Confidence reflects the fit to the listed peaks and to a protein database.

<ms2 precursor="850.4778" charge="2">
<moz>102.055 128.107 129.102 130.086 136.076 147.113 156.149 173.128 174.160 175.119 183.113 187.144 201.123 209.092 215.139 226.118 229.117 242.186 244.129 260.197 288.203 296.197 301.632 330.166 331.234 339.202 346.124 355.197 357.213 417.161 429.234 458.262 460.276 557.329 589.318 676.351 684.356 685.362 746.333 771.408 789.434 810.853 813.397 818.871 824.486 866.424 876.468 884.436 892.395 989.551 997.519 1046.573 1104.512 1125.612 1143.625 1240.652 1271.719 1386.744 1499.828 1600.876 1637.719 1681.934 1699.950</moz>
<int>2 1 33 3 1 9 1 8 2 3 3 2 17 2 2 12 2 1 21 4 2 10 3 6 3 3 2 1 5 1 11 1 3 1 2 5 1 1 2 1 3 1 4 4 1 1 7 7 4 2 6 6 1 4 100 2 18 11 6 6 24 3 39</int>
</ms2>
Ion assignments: 102.06 (immonium E) | 129.10 (y1-H2O+) | 130.09 (y1-NH3+) | 147.11 (y1+) | 173.13 (a2+) | 183.11 (b2-H2O+) | 187.14 (internal-TI-CO) | 201.12 (b2+) | 215.14 (internal-TI) | 229.12 (internal-ID) | 242.19 (y2-H2O+) | 244.13 (internal-DK) | 260.20 (y2+) | 296.20 (b3-H2O+) | 330.17 (internal-TID) | 331.23 (y3+) | 346.12 (internal-SEE) | 355.20 (internal-PGLS) | 357.21 (internal-IDK) | 417.16 (internal-SEEA) | 429.23 (b4+) | 458.26 (internal-TIDK) | 460.28 (y4+) | 557.33 (b5+) | 589.32 (y5+) | 676.35 (y6+) | 685.36 (b13++) | 789.43 (y7+) | 824.49 (b8+) | 876.47 (y8+) | 989.55 (y9+) | 1046.57 (y10+) | 1125.61 (y11-H2O+) | 1143.63 (y11+) | 1271.72 (y12+) | 1386.74 (y13+) | 1499.83 (y14+) | 1600.88 (y15+) | 1699.95 (p+)
Peptide: VTIDKPGLSLSEEALK
Match probability: 0.99
Mods: none; Error: +0.4 ppm; Share of listed intensity explained: 79%; Bonds covered: 15 of 15; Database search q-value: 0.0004; Organism: Xenopus laevis; Order taken from the database: none

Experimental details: Taxon: Xenopus laevis. The digest was prepared with trypsin. The instrument in this experiment was Q Exactive HF-X. Peaks come from MaxQuant's processed lists, in which most multiply charged fragments are given as 1+.